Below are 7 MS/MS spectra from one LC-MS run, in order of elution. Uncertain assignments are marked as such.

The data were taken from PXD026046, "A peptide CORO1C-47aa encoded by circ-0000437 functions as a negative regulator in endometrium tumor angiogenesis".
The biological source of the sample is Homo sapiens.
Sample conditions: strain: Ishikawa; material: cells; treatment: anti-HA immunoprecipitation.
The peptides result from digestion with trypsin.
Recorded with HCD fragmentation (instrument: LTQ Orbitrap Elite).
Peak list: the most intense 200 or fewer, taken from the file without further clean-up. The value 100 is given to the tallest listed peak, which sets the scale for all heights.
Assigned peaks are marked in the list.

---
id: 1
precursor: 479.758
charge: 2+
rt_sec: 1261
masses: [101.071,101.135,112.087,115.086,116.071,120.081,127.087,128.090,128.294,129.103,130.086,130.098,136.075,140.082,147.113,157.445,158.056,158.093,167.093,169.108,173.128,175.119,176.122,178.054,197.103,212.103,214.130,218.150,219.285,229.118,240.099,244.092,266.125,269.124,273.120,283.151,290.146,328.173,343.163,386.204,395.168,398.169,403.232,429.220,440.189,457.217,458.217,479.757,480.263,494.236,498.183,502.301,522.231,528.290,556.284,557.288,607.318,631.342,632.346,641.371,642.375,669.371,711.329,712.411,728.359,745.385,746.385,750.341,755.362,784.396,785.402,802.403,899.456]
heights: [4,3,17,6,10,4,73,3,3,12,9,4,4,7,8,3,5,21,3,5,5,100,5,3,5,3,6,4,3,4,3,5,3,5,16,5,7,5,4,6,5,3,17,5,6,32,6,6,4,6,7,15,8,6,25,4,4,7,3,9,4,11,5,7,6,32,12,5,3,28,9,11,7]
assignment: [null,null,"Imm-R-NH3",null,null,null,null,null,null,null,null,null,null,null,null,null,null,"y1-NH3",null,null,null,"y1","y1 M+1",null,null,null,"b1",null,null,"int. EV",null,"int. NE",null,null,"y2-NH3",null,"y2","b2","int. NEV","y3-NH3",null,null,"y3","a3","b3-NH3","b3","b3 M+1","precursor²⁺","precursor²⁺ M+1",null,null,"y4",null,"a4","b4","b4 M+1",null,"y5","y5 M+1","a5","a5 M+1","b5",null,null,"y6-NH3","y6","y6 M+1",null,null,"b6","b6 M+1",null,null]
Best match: (cam)-RNEVLDR
ID confidence: high

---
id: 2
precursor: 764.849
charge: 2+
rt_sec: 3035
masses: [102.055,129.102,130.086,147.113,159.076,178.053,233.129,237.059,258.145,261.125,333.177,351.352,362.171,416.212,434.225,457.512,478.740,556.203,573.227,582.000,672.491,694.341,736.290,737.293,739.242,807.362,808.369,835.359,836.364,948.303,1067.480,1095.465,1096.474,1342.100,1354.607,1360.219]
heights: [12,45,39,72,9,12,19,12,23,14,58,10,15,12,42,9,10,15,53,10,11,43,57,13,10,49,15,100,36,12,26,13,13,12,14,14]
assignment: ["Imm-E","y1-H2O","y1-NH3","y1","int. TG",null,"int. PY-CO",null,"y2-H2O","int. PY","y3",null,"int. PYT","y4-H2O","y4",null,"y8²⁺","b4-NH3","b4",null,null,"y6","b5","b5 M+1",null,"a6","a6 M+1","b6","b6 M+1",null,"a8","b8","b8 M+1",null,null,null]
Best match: (cam)-DREDYVPYTGEK
ID confidence: low

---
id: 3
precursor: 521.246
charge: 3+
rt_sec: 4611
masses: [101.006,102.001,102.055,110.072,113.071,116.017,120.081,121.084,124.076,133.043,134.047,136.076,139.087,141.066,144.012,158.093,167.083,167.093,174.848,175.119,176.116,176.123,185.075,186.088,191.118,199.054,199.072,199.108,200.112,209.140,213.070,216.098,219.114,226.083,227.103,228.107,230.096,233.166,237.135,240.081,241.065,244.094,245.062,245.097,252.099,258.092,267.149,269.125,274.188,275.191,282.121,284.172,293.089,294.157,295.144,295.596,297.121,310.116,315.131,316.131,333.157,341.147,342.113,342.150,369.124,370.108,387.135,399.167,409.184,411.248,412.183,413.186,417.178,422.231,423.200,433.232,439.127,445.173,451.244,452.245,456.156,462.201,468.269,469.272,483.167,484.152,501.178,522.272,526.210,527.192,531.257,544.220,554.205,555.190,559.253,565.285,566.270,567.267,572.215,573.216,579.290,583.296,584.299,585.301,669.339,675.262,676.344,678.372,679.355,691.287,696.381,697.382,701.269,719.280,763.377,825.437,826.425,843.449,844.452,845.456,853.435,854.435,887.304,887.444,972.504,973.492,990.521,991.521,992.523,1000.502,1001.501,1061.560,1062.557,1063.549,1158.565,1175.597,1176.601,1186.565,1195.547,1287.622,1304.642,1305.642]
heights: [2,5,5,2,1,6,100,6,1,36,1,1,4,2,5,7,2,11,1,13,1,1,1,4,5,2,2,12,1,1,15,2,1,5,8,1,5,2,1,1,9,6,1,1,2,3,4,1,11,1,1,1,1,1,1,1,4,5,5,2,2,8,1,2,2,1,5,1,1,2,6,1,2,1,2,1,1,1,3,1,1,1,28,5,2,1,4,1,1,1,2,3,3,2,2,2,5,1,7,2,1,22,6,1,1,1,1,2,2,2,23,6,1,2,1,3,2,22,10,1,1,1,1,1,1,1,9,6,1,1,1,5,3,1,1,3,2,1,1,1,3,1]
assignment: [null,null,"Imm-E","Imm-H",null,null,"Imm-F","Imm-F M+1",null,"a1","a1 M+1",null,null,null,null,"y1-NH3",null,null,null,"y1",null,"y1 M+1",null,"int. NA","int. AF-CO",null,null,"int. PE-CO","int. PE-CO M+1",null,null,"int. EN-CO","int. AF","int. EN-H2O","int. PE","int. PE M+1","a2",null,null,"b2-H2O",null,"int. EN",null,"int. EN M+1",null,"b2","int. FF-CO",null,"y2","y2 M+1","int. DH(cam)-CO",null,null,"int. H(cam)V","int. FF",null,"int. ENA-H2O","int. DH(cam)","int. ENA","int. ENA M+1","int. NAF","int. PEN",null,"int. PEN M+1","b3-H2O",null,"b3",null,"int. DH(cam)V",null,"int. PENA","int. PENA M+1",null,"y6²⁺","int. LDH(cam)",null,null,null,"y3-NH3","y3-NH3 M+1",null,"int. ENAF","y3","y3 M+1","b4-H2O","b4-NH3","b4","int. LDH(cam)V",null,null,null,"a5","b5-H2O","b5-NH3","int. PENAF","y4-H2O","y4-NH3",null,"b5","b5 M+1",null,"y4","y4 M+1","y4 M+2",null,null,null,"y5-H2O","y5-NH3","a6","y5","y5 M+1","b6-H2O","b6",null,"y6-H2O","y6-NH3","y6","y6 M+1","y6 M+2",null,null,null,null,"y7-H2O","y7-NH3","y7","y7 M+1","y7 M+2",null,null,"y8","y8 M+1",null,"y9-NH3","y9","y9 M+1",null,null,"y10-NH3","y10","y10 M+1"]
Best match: C(cam)PENAFFLDH(cam)VR
ID confidence: moderate

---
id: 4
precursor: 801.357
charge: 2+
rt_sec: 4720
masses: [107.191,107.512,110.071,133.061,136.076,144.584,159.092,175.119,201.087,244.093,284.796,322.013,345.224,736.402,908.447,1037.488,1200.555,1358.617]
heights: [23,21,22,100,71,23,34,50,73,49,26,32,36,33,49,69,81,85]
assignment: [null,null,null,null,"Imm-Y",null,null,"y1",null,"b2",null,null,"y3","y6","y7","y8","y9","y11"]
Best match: DQGTYED(cam)YVEGLR
ID confidence: moderate

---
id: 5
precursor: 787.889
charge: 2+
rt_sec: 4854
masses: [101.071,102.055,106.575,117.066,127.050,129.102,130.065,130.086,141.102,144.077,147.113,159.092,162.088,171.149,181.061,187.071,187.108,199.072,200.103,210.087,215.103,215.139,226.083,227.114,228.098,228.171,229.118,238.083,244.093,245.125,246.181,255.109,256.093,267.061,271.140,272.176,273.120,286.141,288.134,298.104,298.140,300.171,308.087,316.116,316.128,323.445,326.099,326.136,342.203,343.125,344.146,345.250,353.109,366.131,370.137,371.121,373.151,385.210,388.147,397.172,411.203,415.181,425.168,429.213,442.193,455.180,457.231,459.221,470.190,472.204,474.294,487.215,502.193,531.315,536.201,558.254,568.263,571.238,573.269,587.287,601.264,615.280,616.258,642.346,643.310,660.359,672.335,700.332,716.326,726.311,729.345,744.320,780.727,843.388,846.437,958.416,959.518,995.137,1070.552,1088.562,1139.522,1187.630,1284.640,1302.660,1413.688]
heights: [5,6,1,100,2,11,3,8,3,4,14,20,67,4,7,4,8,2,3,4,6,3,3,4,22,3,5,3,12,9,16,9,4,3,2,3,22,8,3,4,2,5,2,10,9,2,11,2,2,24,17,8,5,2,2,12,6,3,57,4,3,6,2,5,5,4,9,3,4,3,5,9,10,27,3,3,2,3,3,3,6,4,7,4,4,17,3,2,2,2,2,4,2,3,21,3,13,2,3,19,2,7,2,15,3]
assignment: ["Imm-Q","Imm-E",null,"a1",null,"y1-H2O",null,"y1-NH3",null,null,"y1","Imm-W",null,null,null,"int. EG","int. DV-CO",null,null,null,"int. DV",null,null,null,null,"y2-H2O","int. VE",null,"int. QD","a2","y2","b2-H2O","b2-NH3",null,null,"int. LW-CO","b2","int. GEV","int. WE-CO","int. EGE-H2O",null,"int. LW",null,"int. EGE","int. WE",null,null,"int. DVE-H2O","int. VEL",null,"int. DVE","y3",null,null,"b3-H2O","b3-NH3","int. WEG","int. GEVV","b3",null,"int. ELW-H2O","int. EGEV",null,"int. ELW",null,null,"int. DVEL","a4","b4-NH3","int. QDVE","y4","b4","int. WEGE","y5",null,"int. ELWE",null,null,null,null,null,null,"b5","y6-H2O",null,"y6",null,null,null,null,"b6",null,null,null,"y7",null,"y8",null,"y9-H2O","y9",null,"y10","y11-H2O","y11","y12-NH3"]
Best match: (cam)-SQDVELWEGEVVK
ID confidence: low

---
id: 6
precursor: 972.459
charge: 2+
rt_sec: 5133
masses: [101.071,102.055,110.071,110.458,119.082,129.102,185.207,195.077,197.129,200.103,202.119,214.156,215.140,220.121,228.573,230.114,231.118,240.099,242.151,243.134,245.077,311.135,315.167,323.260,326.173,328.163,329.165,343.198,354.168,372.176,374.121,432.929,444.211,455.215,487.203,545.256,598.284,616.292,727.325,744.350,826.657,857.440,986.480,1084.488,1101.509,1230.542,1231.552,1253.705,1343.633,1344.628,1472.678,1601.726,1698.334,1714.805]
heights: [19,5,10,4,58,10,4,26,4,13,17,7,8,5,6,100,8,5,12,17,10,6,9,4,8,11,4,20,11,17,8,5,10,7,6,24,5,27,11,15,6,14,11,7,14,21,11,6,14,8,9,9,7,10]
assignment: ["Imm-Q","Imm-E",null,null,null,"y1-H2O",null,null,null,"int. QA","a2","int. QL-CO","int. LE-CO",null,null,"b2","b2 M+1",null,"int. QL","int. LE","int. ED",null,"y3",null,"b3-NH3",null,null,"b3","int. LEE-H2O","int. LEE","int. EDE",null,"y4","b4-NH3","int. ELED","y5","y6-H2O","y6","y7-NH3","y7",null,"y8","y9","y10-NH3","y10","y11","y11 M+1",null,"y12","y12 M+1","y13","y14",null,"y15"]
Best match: TQLEELEDELQATED(-h2o)AK
ID confidence: high

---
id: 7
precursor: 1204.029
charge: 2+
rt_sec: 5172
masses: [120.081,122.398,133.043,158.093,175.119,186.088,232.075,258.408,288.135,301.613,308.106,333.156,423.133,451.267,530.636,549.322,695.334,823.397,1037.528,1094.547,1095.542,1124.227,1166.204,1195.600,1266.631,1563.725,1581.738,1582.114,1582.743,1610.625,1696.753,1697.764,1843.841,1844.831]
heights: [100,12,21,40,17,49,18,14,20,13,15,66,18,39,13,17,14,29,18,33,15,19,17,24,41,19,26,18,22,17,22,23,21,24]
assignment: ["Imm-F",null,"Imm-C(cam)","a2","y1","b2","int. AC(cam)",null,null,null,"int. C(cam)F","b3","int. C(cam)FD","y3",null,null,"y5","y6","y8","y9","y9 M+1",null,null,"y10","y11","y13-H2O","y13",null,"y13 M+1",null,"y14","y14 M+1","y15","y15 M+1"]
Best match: NAFAC(cam)FDE(cam)EATGTIQEDYLR
ID confidence: very low
Alternative assignments: NAFAC(cam)FDEE(cam)ATGTIQEDYLR (very low)